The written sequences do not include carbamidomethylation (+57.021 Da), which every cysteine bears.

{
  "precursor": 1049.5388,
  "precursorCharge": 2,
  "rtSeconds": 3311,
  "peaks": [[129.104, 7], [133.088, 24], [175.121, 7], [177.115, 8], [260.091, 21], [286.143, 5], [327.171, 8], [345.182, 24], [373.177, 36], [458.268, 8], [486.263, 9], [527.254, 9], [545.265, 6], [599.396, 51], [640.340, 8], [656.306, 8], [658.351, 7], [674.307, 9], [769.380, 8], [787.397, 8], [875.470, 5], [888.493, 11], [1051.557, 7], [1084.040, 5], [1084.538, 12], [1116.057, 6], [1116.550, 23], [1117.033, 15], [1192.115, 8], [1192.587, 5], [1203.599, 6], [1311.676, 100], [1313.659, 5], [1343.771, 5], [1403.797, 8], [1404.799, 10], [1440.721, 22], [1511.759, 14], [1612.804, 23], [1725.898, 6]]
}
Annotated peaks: y11 at 1311.68; y5 at 599.40; b4 at 373.18; a4 at 345.18; y14 at 1612.80; y12 at 1440.72; b3 at 260.09; y13 at 1511.76; y8 at 888.49; b5 at 486.26; a5 at 458.27; b8 at 787.40; b8-H2O at 769.38; b7-H2O at 640.34; y9 at 1051.56; b7 at 658.35; y1 at 175.12; y15 at 1725.90; internal DGI at 286.14
Rank 1: SDGIITAEPYYSSDPLTLR
Conf.: 0.99
Monoisotopic mass: 2097.0266 Da; Error: +17.4 ppm; Share of listed intensity explained: 66%; Bond coverage: 10 of 18; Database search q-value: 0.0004

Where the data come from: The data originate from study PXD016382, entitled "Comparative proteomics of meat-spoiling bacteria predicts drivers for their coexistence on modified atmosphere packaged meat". The sample: material: bacterial cells; medium: meat simulation medium; time: exponential growth phase. Proteolytic enzyme: trypsin. For these measurements the instrument was Q Exactive HF-X and fragmentation was done by HCD.